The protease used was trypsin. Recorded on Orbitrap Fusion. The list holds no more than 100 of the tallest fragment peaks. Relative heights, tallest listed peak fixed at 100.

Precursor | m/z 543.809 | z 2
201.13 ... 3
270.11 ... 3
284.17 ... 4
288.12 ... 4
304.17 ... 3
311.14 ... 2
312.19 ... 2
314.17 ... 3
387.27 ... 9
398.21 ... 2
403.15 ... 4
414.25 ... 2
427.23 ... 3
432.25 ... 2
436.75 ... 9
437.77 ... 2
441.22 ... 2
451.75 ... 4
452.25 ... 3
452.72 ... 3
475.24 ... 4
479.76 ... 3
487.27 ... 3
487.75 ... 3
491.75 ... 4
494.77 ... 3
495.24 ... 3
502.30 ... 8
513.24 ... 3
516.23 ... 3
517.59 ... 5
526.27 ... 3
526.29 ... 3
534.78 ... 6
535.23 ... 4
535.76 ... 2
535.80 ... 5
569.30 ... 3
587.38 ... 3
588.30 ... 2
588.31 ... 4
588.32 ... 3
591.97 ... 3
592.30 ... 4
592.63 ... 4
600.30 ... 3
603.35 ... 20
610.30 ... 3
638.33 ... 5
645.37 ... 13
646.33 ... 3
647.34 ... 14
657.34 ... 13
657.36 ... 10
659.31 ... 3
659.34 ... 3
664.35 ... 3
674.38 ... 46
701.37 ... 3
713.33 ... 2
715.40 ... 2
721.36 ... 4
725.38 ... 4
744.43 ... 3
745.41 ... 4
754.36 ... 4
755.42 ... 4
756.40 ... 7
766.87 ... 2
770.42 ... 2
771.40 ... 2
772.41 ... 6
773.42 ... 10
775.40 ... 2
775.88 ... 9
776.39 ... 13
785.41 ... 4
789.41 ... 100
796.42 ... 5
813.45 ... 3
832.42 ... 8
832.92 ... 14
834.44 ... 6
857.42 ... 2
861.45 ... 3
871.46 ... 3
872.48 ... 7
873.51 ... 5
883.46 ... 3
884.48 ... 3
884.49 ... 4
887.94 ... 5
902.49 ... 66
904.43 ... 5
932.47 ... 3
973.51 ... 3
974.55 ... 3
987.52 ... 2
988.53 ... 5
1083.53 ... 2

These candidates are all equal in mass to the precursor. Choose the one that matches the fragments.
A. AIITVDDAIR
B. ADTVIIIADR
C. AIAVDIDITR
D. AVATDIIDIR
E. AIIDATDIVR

E.

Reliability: 99%
Annotation: 387.27 y3, 403.15 int DATD, 451.75 y8²⁺, 502.30 y4, 603.35 y5, 674.38 y6, 771.40 y7-H2O, 789.41 y7, 884.48 y8-H2O, 902.49 y8